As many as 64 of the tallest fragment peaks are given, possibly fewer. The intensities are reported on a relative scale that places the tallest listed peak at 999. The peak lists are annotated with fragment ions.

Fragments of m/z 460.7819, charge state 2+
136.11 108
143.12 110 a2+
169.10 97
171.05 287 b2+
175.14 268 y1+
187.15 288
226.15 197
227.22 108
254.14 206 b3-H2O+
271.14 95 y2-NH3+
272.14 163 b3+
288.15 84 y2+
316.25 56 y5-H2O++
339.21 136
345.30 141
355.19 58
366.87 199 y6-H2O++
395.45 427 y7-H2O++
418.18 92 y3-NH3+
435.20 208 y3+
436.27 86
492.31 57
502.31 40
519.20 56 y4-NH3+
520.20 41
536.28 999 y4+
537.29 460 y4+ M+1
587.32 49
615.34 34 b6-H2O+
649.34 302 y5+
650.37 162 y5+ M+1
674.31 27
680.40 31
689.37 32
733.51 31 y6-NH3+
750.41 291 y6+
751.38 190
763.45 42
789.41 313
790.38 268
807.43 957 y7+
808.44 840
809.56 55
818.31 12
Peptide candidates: {"IGTITFIR": 0.99}
Modified residues: none
Elemental formula: C43H73N11O11
Calculated mass: 919.5491 Da
Precursor mass error: +0.2 ppm
Intensity explained: 63%
Cleavages seen: 7 of 7
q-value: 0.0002

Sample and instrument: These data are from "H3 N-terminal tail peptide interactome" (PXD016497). Organism of origin: Xenopus laevis. Recorded for this sample: material: egg extract; extract: biotinylated H3.3 N-terminal tail peptide pull-down, streptavidin beads. Proteins were subjected to digestion with trypsin. Spectra were recorded on Orbitrap Fusion using HCD fragmentation. Fragment tolerance: 0.5 m/z.